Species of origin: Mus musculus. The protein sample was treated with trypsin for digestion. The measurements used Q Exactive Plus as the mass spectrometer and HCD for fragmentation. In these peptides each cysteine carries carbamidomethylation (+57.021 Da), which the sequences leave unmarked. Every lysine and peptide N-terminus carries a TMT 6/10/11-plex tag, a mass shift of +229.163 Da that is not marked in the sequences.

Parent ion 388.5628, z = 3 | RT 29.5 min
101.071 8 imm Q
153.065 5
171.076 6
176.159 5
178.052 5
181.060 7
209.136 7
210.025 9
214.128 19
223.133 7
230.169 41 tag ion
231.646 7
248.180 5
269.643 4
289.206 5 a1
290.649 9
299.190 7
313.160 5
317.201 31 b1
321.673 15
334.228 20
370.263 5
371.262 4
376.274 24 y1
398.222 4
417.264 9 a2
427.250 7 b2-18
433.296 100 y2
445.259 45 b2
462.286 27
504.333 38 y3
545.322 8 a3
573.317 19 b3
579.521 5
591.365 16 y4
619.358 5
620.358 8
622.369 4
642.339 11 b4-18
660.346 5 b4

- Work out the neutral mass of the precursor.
  1162.667 Da [(m/z − 1.00728) × 3].

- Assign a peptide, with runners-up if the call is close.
  SQQSAGK
Est. probability: 0.99

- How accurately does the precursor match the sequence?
  m/z (calc) = 388.5643; error = -4.0 ppm.

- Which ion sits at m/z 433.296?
  At m/z 433.296: y2, corresponding to the last 2 residues (GK), charge 1+.